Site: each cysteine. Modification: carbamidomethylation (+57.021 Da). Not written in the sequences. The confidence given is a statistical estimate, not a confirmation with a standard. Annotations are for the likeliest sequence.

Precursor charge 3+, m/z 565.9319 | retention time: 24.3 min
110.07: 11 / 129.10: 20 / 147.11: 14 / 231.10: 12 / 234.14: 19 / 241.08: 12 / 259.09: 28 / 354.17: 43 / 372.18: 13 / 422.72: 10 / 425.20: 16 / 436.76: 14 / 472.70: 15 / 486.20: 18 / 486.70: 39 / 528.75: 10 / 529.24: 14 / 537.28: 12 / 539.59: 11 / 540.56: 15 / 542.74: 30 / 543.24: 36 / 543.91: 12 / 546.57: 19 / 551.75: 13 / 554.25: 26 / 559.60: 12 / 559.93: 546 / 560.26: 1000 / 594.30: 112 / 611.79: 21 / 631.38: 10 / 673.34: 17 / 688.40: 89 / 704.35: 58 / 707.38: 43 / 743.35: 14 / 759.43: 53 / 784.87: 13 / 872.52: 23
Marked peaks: Imm-H (110.07); y7^2 (422.72); b8-18^2 (486.20); b8-17^2 (486.70); y4 (537.28); b9-18^2 (542.74); b9-17^2 (543.24); b9^2 (551.75); parent-18^3 (559.93); parent-17^3 (560.26); y5 (594.30); y10^2 (611.79); y12^2 (704.35); y6 (707.38)
Best candidate: QCGKAFCHLGSFQR
Assignment confidence: very likely
Chemical formula: C72H110N24O20S2
Calculated monoisotopic mass: 1694.7770 Da
Precursor mass error: -1.8 ppm
Matched intensity: 78%
Cleavages seen: 6 of 13
Measured neutral mass: 1694.774 Da

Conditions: Spectra were acquired by HCD fragmentation. Material: synthetic peptides.